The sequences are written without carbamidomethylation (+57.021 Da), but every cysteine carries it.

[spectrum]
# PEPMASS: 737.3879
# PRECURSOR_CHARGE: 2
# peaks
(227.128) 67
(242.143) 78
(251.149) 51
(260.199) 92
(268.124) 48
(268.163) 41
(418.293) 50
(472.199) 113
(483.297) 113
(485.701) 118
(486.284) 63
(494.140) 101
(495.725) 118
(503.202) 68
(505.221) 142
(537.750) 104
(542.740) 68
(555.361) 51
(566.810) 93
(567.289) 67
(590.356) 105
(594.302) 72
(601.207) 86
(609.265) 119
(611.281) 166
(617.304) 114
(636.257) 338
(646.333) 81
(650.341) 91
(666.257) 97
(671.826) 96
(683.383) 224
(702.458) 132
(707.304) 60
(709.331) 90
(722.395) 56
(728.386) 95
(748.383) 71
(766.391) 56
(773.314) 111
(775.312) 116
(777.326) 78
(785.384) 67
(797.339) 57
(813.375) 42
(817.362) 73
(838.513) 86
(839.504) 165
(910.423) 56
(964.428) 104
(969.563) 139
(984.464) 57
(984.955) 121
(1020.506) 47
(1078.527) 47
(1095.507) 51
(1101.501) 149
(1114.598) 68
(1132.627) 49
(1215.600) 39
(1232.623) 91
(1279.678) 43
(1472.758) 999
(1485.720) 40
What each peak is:
636.26	b5
1101.50	b10
505.22	b4
969.56	y9
485.70	b9-H2O++
773.31	b6
728.39	precursor-H2O++
566.81	y10++
260.20	y2
838.51	y8
1114.60	y10-H2O
1132.63	y10
1279.68	y11
Top candidate: GHFYMHAGSLLLK
Probability: 99%
PTMs: none
Elemental formula: C69H104N18O16S
Precursor error: +1.0 ppm
Intensity explained: 23%
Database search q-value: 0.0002

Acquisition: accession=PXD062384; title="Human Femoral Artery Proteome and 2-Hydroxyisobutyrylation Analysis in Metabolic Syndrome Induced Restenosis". The biological material was derived from Homo sapiens. The proteins underwent trypsin digestion. For these measurements the instrument was timsTOF Pro. The software merged each recognised isotope cluster into one peak at charge 1.